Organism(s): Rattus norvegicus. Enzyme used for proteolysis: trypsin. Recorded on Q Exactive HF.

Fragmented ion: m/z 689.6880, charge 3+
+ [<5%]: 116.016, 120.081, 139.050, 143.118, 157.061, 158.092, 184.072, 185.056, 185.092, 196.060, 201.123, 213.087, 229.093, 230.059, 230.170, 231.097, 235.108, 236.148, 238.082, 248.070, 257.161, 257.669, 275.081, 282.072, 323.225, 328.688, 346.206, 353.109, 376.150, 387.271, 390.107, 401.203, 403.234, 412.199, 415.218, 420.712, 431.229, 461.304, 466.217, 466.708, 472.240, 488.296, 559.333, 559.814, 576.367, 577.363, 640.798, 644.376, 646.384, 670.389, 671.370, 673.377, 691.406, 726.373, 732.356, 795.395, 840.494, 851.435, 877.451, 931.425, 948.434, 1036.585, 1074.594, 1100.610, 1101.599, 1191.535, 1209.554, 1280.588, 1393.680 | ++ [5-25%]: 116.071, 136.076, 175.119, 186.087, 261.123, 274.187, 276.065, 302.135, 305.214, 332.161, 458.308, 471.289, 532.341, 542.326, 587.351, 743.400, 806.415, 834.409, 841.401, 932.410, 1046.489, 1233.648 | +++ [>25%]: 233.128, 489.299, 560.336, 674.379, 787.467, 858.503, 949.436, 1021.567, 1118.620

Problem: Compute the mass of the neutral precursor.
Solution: M = (m/z − 1.00728) × 3 = 2066.042 Da.

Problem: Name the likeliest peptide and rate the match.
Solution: (tmtpro)-PSANC(cam)DPYAVTEAIVR [very high]

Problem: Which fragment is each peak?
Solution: immonium Y 136.076; y1-NH3 158.092; y1 175.119; internal DP-CO 185.092; internal AN 186.087; internal VT 201.123; internal DP 213.087; internal TE 231.097; internal PY-CO 233.128; internal YA 235.108; internal C(cam)D-CO 248.070; y2-NH3 257.161; internal PY 261.123; y2 274.187; internal NC(cam) 275.081; internal C(cam)D 276.065; internal TEA 302.135; whole tag 305.214; internal PYA 332.161; internal DPY 376.150; y3 387.271; internal NC(cam)D 390.107; internal AVTE 401.203; internal TEAI 415.218; internal PYAV 431.229; y4 458.308; a2 461.304; b2-H2O 471.289; b2 489.299; a3 532.341; b3-H2O 542.326; y10 2+ 559.814; b3 560.336; y5 587.351; a4 646.384; y6-H2O 670.389; y6-NH3 671.370; b4 674.379; y7 787.467; a5 806.415; b5 834.409; y8-H2O 840.494; y8 858.503; b6-H2O 931.425; b6-NH3 932.410; b6 949.436; y9 1021.567; b7 1046.489; y10-H2O 1100.610; y10-NH3 1101.599; y10 1118.620; b8-H2O 1191.535; b8 1209.554; y11 1233.648; b9 1280.588; y12 1393.680

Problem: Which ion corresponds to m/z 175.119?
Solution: Peak at m/z 175.119, assigned y1: the last residue (R), charge 1+.

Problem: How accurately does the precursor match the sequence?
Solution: Taking 689.6882 as the calculated m/z, the error equals -0.3 ppm.

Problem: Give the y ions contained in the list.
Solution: y1, y2, y3, y4, y5, y7, y8, y9, y10, y11 and y12.